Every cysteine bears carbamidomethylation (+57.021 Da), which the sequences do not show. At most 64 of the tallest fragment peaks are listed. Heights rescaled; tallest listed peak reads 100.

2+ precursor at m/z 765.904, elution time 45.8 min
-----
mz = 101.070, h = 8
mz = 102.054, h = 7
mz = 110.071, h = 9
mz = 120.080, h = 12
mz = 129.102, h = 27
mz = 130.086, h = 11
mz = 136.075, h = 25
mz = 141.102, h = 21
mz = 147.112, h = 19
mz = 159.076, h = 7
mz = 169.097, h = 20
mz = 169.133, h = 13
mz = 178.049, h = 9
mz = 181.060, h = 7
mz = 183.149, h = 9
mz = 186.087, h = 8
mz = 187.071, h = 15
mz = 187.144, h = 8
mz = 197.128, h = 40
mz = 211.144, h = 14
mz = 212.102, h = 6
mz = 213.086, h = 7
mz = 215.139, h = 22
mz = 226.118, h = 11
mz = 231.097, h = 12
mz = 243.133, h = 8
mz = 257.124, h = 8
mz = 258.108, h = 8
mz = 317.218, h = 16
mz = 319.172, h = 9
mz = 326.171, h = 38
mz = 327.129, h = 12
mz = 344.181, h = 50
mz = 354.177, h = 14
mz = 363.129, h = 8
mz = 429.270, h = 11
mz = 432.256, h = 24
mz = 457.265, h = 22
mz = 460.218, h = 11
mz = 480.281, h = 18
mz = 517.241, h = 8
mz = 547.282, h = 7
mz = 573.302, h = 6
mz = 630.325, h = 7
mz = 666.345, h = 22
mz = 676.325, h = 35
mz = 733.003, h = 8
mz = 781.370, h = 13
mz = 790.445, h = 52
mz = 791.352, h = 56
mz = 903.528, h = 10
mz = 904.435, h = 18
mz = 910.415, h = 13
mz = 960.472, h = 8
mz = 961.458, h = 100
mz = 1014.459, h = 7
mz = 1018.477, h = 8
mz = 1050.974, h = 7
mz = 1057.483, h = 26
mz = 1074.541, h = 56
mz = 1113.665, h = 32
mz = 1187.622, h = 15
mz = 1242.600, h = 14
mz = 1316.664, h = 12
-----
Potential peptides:
- ITEIIGLN[Deamidated]EDISGR, almost certain
Molecular formula: C65H111N17O25 | Calculated monoisotopic mass: 1529.7937 Da | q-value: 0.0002 | Observed mass: 1529.793 Da
Peak assignments: {"319.172": "y3", "432.256": "y4", "547.282": "y5", "676.325": "y6", "791.352": "y7", "904.435": "y8", "961.458": "y9", "1074.541": "y10", "1187.622": "y11", "1316.664": "y12", "215.139": "b2", "344.181": "b3", "457.265": "b4", "197.128": "b2-H2O", "326.171": "b3-H2O", "187.144": "a2", "429.270": "a4", "213.086": "internal TE-H2O", "231.097": "internal TE", "243.133": "internal EI", "102.054": "Imm-E"}

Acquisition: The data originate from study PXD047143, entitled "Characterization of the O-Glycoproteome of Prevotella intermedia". The material is from Prevotella intermedia ATCC 25611 = DSM 20706. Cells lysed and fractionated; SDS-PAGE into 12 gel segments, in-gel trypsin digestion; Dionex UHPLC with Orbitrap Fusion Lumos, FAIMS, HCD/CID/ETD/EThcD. The sample: strain: ATCC 25611. For digestion, trypsin was used. Instrument used: Orbitrap Fusion Lumos.